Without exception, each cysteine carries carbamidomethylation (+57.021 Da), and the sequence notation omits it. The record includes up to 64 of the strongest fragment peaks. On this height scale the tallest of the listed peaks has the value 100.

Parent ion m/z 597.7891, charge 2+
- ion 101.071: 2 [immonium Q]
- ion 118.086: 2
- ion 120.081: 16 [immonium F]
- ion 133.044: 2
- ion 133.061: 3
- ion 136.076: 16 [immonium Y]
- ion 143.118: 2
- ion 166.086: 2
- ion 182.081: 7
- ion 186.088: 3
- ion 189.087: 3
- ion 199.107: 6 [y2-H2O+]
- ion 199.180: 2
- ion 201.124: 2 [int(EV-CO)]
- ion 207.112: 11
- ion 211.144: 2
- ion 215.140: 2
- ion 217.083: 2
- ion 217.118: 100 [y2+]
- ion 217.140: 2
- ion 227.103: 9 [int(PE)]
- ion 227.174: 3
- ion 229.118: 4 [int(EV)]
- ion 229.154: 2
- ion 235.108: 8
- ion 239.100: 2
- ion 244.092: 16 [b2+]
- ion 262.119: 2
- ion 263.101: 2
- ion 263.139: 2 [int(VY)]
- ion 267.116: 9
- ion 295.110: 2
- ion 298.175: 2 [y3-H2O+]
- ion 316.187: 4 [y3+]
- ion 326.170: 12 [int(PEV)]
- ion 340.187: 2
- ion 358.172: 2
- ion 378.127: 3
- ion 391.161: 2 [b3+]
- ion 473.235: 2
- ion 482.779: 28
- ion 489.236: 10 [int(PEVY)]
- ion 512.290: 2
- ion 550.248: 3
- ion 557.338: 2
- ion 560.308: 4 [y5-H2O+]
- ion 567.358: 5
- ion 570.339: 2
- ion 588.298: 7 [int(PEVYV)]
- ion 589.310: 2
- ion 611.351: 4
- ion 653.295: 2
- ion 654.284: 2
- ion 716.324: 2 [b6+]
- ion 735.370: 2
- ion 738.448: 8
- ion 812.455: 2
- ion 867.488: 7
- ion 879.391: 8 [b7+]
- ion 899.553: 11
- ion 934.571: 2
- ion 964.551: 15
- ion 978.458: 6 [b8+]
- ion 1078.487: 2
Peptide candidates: {"DQFPEVYVPT": 0.99}
Cleavages seen: 5 of 9

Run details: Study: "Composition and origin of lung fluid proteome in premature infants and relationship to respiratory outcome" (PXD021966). The sample under study is from Homo sapiens. Sample conditions: material: tracheal aspirate; clinical group: intubated premature infant with lung injury. Proteins were proteolysed with trypsin. Peptides were fragmented with HCD and the spectra were recorded on Q Exactive.